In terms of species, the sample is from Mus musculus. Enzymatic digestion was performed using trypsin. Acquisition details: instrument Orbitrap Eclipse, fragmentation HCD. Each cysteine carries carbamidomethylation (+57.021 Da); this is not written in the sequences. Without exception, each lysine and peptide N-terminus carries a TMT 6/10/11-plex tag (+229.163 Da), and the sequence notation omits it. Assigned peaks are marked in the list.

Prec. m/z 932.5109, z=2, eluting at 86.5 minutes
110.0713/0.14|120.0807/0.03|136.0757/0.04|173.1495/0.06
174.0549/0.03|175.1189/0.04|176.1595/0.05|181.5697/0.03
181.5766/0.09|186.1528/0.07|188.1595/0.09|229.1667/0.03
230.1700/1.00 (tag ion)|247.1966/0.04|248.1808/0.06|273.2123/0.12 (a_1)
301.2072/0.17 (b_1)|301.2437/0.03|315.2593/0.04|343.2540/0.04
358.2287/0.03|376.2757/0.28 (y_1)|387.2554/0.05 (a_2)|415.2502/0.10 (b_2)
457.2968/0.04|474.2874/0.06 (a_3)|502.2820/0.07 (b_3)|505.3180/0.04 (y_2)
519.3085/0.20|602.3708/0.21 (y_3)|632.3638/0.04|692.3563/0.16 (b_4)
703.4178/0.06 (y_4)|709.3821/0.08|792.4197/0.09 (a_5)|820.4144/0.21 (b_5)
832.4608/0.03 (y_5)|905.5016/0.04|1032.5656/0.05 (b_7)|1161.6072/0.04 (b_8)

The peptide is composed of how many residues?
A total of 12 residues.

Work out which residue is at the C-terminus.
Lysine (K)

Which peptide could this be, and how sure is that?
1. ANSW(+3.99)QLVETPEK [probable]

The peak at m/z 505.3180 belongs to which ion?
The peak at m/z 505.3180 comes from y_2, that is, the last 2 residues (EK), charge 1+.

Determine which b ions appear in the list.
b1, b2, b3, b4, b5, b7 and b8.

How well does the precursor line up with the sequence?
Calculation gives m/z 932.5145, hence an error of -3.8 ppm.

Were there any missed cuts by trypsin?
No missed cleavages.